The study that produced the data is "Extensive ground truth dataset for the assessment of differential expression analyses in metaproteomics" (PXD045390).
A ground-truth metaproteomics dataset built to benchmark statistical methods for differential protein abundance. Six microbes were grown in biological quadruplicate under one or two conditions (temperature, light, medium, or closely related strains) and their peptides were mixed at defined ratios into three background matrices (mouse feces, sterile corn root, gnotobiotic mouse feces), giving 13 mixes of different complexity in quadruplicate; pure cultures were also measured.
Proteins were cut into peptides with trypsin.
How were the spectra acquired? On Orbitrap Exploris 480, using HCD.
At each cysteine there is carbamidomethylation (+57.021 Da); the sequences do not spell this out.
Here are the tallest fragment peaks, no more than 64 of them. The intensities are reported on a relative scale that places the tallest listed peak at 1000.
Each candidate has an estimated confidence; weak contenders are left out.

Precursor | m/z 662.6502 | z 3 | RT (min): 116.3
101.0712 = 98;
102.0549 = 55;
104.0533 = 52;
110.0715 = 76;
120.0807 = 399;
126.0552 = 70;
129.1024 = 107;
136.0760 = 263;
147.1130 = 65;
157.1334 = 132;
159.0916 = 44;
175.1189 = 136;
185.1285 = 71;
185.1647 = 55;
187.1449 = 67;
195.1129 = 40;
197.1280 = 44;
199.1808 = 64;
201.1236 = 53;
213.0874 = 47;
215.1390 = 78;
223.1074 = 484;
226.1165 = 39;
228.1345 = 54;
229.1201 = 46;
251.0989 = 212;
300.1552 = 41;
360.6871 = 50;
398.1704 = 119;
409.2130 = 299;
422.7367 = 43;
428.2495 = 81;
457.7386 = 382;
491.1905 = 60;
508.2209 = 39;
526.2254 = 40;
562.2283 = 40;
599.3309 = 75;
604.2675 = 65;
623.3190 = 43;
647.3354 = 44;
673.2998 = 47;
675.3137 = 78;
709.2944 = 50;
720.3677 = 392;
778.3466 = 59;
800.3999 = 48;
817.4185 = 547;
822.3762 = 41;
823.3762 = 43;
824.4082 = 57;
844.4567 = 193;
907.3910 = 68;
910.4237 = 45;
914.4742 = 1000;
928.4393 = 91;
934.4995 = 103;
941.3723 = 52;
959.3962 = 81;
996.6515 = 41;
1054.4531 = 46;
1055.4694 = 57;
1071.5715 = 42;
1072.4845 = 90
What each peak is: 175.1189 y1+ +R, 623.3190 y5+, 720.3677 y6+ +P, 360.6871 y6++, 817.4185 y7+ +P, 409.2130 y7++, 914.4742 y8+ +P, 457.7386 y8++, 251.0989 b2+ +SY, 398.1704 b3+ +F, 526.2254 b5+ +AG, 673.2998 b6+ +F, 959.3962 b9+ +GDN, 1072.4845 b10+ +L, 800.3999 y7-NH3+, 508.2209 b5-H2O+, 941.3723 b9-H2O+, 1054.4531 b10-H2O+, 223.1074 a2+, 195.1129 int(PP), 228.1345 int(NL), 120.0807 imm(F), 136.0760 imm(Y)
Call: SYFAGFGDNLPPPGLYDR (confidence 0.99)
Calculated monoisotopic mass: 1984.9319 Da